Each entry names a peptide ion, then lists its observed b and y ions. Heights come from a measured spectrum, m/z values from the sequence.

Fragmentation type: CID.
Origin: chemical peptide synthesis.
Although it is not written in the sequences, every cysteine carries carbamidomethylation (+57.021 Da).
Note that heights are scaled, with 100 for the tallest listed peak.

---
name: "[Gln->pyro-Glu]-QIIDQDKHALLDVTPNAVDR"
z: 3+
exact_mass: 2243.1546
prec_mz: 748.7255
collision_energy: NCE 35
mz: [336.1772, 338.2074, 386.7010, 389.2143, 453.2344, 460.2514, 481.2405, 493.7487, 516.7591, 550.2908, 573.3011, 574.2944, 581.2930, 606.8328, 629.8431, 642.3513, 671.3471, 687.3566, 696.3199, 710.8808, 736.8908, 772.3948, 774.9283, 787.4147, 832.4418, 835.9410, 871.4632, 892.9625, 896.4710, 928.4811, 953.9845, 961.4738, 978.0153, 986.4902, 1010.5266, 1032.5109, 1035.5287, 1099.5742, 1145.5950, 1212.6583, 1258.6790, 1283.6954, 1373.7059, 1472.7744, 1573.8220]
I: [4, 7, 2, 3, 5, 3, 12, 2, 19, 3, 21, 7, 3, 4, 12, 1, 100, 82, 4, 5, 28, 64, 8, 19, 6, 1, 34, 4, 1, 2, 8, 1, 1, 49, 6, 5, 8, 25, 4, 6, 2, 1, 2, 2, 1]
ion: ["y6^2", "b3", "y7^2", "y3", "b4", "y4", "b8^2", "y9^2", "b9^2", "y10^2", "b10^2", "y5", "b5", "y11^2", "b11^2", "y12^2", "y6", "b12^2", "b6", "y13^2", "b13^2", "y7", "y14^2", "b14^2", "y15^2", "b15^2", "y8", "b16^2", "y16^2", "b17^2", "y17^2", "b8", "b18^2", "y9", "y18^2", "b9", "b19^2", "y10", "b10", "y11", "b11", "y12", "b12", "b13", "b14"]

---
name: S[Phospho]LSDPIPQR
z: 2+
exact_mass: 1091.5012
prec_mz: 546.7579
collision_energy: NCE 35
mz: [175.1190, 281.0897, 368.1217, 400.2303, 483.1487, 513.3143, 610.3671, 693.2855, 725.3940, 812.4261, 918.3969]
I: [2, 8, 5, 100, 20, 1, 41, 49, 13, 9, 2]
ion: ["y1", "b2", "b3", "y3", "b4", "y4", "y5", "b6", "y6", "y7", "b8"]

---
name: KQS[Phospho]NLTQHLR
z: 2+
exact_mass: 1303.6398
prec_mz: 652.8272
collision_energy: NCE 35
mz: [257.1608, 288.2030, 326.1467, 327.6877, 376.6706, 384.2298, 424.1592, 425.2619, 441.2512, 509.2293, 524.7504, 538.2021, 553.3205, 565.7714, 588.7797, 654.3682, 752.3339, 767.4523, 880.3924, 881.4952, 1017.4514, 1048.4935, 1130.5354, 1176.5521]
I: [58, 28, 21, 6, 1, 2, 4, 74, 15, 11, 22, 18, 77, 15, 51, 1, 11, 32, 23, 100, 15, 62, 19, 2]
ion: ["b2", "y2", "b5^2", "y5^2", "b6^2", "y6^2", "b3", "y3", "y7^2", "b8^2", "y8^2", "b4", "y4", "b9^2", "y9^2", "y5", "b6", "y6", "b7", "y7", "b8", "y8", "b9", "y9"]

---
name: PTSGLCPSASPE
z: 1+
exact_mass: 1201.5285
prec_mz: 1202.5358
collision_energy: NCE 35
mz: [456.2453, 490.2144, 587.2672, 616.2759, 713.3287, 747.2978, 800.3607, 860.3818, 871.3978, 917.4033, 958.4299, 1004.4354, 1055.4827, 1105.4830]
I: [4, 2, 40, 20, 1, 21, 7, 3, 40, 1, 100, 11, 49, 3]
ion: ["b5", "y5", "y6", "b6", "b7", "y7", "b8", "y8", "b9", "y9", "b10", "y10", "b11", "y11"]

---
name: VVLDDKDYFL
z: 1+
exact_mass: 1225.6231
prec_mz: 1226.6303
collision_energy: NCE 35
mz: [427.2551, 542.2820, 670.3770, 685.3555, 785.4039, 800.3825, 915.4094, 948.4673, 1028.4935, 1095.5356, 1127.5619]
I: [1, 7, 11, 10, 35, 16, 10, 70, 17, 100, 1]
ion: ["b4", "b5", "b6", "y5", "b7", "y6", "y7", "b8", "y8", "b9", "y9"]

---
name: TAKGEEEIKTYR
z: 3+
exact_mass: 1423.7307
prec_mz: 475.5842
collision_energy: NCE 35
mz: [173.0921, 175.1190, 284.1661, 338.1823, 340.7081, 405.2294, 439.2299, 487.2511, 534.2720, 544.2852, 562.7828, 567.3250, 616.2937, 626.8303, 662.3488, 680.4090, 745.3363, 809.4516, 858.4203]
I: [2, 2, 5, 4, 36, 4, 29, 3, 3, 1, 82, 17, 4, 100, 7, 4, 14, 1, 3]
ion: ["b2", "y1", "y4^2", "y2", "y5^2", "y6^2", "y3", "b5", "y8^2", "b10^2", "y9^2", "y4", "b6", "y10^2", "y11^2", "y5", "b7", "y6", "b8"]

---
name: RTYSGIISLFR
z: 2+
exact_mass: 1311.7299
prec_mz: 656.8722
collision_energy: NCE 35
mz: [322.1874, 421.2194, 435.2714, 439.7402, 508.2514, 522.3035, 565.2729, 569.8164, 578.8217, 635.3875, 678.3569, 748.4716, 791.4410, 805.4930, 878.4730, 892.5251, 991.5571, 1055.5884, 1138.6255, 1156.6361]
I: [10, 10, 10, 10, 10, 25, 20, 10, 5, 95, 45, 15, 55, 25, 45, 30, 80, 55, 100, 90]
ion: ["y2", "b3", "y3", "b8^2", "b4", "y4", "b5", "b10^2", "y10^2", "y5", "b6", "y6", "b7", "y7", "b8", "y8", "b9", "y9", "b10", "y10"]

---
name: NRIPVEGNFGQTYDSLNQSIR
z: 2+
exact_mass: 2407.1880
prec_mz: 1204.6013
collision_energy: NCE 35
mz: [384.2354, 503.2936, 580.3566, 617.3365, 709.3992, 730.4206, 766.4206, 817.4526, 880.4636, 914.9266, 932.4796, 1012.9872, 1027.5320, 1061.0034, 1084.5535, 1095.5430, 1147.5798, 1196.5906, 1313.6597, 1324.6492, 1381.6707, 1476.7230, 1528.7390, 1591.7500, 1642.7820, 1678.7820, 1699.8035, 1791.8661, 1828.8461, 1905.9089]
I: [2, 1, 2, 2, 17, 2, 2, 100, 3, 2, 4, 5, 3, 1, 2, 4, 2, 24, 2, 1, 5, 3, 4, 83, 2, 1, 28, 2, 2, 2]
ion: ["b3", "y4", "b5", "y5", "b6", "y6", "b7", "y7", "b8", "y16^2", "y8", "y18^2", "b9", "b19^2", "b10", "y9", "y20^2", "y10", "b12", "y11", "y12", "b13", "y13", "b14", "y14", "b15", "y15", "b16", "y16", "b17"]

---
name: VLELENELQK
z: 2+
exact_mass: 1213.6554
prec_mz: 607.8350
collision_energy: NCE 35
mz: [213.1598, 275.1714, 342.2024, 388.2554, 437.2375, 455.2864, 501.7588, 517.2980, 558.3008, 584.3290, 631.3409, 698.3719, 760.3835, 827.4146, 873.4677, 940.4986, 1002.5102, 1068.5571, 1115.5942]
I: [29, 7, 26, 12, 1, 17, 19, 11, 16, 17, 42, 4, 60, 7, 66, 10, 100, 27, 3]
ion: ["b2", "y2", "b3", "y3", "y7^2", "b4", "y8^2", "y4", "y9^2", "b5", "y5", "b6", "y6", "b7", "y7", "b8", "y8", "b9", "y9"]

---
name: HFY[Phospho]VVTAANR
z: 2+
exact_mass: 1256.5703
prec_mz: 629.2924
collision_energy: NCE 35
mz: [266.6455, 285.1346, 289.1619, 316.1797, 360.1990, 365.7140, 414.1780, 431.2361, 449.6966, 485.2151, 487.2288, 528.1642, 532.2838, 542.2366, 560.7630, 726.3011, 730.4206, 827.3488, 898.3859, 969.4230, 973.4503, 1083.4659, 1120.5187]
I: [1, 43, 5, 1, 18, 3, 4, 25, 5, 4, 9, 38, 45, 9, 35, 28, 49, 6, 10, 8, 100, 9, 38]
ion: ["y5^2", "b2", "y2", "y6^2", "y3", "y7^2", "b6^2", "y4", "b7^2", "b8^2", "y8^2", "b3", "y5", "b9^2", "y9^2", "b5", "y7", "b6", "b7", "b8", "y8", "b9", "y9"]

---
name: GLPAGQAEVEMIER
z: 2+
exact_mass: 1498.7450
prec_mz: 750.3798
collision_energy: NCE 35
mz: [524.2827, 548.2861, 595.3198, 665.3270, 677.3287, 724.3624, 776.3971, 823.4308, 905.4397, 952.4734, 976.4768, 1104.5354, 1161.5569]
I: [1, 2, 1, 100, 3, 1, 2, 2, 4, 1, 5, 1, 3]
ion: ["b6", "y4", "b7", "y12^2", "y5", "b8", "y6", "b9", "y7", "b10", "y8", "y9", "y10"]

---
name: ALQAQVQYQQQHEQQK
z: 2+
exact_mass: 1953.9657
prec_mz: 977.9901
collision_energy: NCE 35
mz: [275.1714, 313.1870, 384.2242, 403.2299, 512.2827, 532.2725, 608.7889, 611.3511, 669.3315, 672.8182, 722.3524, 739.4097, 776.8788, 786.3817, 797.3900, 821.9003, 840.9081, 885.9295, 902.4730, 904.9374, 925.4486, 942.4716, 1030.5316, 1053.5072, 1158.5902, 1216.5706, 1286.6488, 1344.6292, 1423.7076, 1443.6975, 1552.7502, 1571.7561, 1642.7932, 1680.8088, 1808.8674]
I: [1, 8, 11, 12, 10, 17, 2, 29, 46, 3, 18, 14, 1, 11, 23, 46, 5, 23, 28, 15, 34, 10, 14, 47, 13, 100, 13, 79, 21, 53, 30, 15, 9, 23, 2]
ion: ["y2", "b3", "b4", "y3", "b5", "y4", "y9^2", "b6", "y5", "y10^2", "y11^2", "b7", "b13^2", "y12^2", "y6", "y13^2", "b14^2", "y14^2", "b8", "b15^2", "y7", "y15^2", "b9", "y8", "b10", "y9", "b11", "y10", "b12", "y11", "b13", "y12", "y13", "b14", "b15"]

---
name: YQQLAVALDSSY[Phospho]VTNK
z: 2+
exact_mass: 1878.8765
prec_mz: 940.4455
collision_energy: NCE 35
mz: [292.1292, 362.2034, 420.1878, 461.2718, 533.2719, 604.3090, 703.3774, 704.3015, 774.4145, 791.3335, 794.8846, 858.9138, 878.3655, 887.4985, 993.3925, 1002.5255, 1089.5575, 1106.4766, 1176.5895, 1177.5137, 1276.5820, 1347.6191, 1419.6191, 1460.7032, 1518.6876, 1588.7618, 1619.7352, 1733.7782]
I: [4, 7, 6, 8, 5, 13, 31, 15, 16, 8, 10, 3, 25, 26, 47, 11, 7, 44, 4, 100, 38, 28, 5, 11, 12, 2, 2, 3]
ion: ["b2", "y3", "b3", "y4", "b4", "b5", "b6", "y5", "b7", "y6", "y14^2", "y15^2", "y7", "b8", "y8", "b9", "b10", "y9", "b11", "y10", "y11", "y12", "b12", "y13", "b13", "y14", "b14", "b15"]